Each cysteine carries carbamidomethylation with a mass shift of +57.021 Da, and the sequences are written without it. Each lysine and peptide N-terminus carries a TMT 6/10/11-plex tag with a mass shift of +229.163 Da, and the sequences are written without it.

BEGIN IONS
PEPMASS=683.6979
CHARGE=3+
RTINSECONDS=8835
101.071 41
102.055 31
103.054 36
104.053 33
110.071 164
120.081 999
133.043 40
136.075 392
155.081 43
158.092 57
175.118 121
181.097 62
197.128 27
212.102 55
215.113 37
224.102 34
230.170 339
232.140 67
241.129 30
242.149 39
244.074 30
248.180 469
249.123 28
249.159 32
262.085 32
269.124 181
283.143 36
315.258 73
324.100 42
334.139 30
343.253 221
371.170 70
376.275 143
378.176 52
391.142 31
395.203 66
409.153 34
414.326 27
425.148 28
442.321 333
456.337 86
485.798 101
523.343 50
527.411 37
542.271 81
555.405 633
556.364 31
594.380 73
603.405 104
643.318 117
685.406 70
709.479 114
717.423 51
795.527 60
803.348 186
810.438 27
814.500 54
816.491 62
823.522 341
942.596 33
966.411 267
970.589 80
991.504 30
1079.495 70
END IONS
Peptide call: IVLPGNFLYCTFYGR
How sure: confident
Lower-ranked matches: none
Modifications: only the fixed ones
Molecular formula: C95[13C]4H146N21[15N]O23S
Calculated mass: 2048.0756 Da
Share of listed intensity explained: 72%
Bonds covered: 13 of 14
Taxon: Mus musculus
Measured neutral mass: 2048.072 Da
Order not fixed by the main ion series: P4-G5
Identified fragments: 175.118 y1 | 232.140 y2 | 395.203 y3 | 542.271 y4 | 643.318 y5 | 803.348 y6 | 966.411 y7 | 1079.495 y8 | 343.253 b1 | 442.321 b2 | 555.405 b3 | 709.479 b5 | 823.522 b6 | 970.589 b7 | 158.092 y1-NH3 | 215.113 y2-NH3 | 378.176 y3-NH3 | 315.258 a1 | 414.326 a2 | 527.411 a3 | 795.527 a6 | 942.596 a7 | 155.081 int. PG | 244.074 int. CT-H2O | 249.123 int. TF | 262.085 int. CT | 269.124 int. PGN | 324.100 int. YC | 391.142 int. CTF-H2O | 409.153 int. CTF | 425.148 int. YCT | 120.081 immonium F | 133.043 immonium C(cam) | 136.075 immonium Y | 230.170 tag ion

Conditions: Sample species: Mus musculus. Primary mouse lung fibroblasts were adapted for two weeks to different temperatures and medium osmolarities to study proteome and phosphoproteome adaptation to changes in water potential. Ten samples (five conditions in duplicate) were TMT-labelled, pooled and fractionated. Experimental condition: material: primary lung fibroblasts; tmt channels: control, hypoosmotic, hyperosmotic, low temperature, high temperature (duplicates) mixed in one run. The peptides come from proteins digested with trypsin. Instrument used: Q Exactive. Fragmentation used: HCD.